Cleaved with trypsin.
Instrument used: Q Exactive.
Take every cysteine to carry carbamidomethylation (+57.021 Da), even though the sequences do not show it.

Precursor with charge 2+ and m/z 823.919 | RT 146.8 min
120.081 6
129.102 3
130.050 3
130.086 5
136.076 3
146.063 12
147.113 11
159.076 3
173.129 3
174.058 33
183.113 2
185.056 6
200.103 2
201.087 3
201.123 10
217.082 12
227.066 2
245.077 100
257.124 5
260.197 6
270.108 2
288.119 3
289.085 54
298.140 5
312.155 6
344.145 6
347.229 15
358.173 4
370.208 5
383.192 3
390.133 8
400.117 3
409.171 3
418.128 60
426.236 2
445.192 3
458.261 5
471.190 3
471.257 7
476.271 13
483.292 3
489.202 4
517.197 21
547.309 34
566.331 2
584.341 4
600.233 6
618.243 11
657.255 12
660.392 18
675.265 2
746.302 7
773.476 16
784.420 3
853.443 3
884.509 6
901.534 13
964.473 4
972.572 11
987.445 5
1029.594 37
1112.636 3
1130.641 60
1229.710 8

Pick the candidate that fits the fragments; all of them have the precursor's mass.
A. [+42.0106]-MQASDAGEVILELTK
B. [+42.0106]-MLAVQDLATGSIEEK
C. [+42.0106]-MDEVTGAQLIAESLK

Choice C ([+42.0106]-MDEVTGAQLIAESLK).

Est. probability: 99%
Explained peaks:
- y1, 147.113
- y2, 260.197
- y3, 347.229
- y4, 476.271
- y5, 547.309
- y6, 660.392
- y7, 773.476
- y8, 901.534
- y9, 972.572
- y10, 1029.594
- y11, 1130.641
- y12, 1229.710
- b1, 174.058
- b2, 289.085
- b3, 418.128
- b4, 517.197
- b5, 618.243
- b6, 675.265
- b7, 746.302
- b9, 987.445
- y1-H2O, 129.102
- y1-NH3, 130.086
- y4-H2O, 458.261
- y8-NH3, 884.509
- y11-H2O, 1112.636
- b3-H2O, 400.117
- b5-H2O, 600.233
- b6-H2O, 657.255
- a1, 146.063
- a3, 390.133
- a4, 489.202
- int. TG, 159.076
- int. VT-CO, 173.129
- int. VT-H2O, 183.113
- int. AQ, 200.103
- int. AE, 201.087
- int. VT, 201.123
- int. ES, 217.082
- int. DE-H2O, 227.066
- int. DE, 245.077
- int. GAQ, 257.124
- int. AES-H2O, 270.108
- int. AES, 288.119
- int. DEV, 344.145
- int. TGAQ, 358.173
- int. GAQL, 370.208
- int. DEVT, 445.192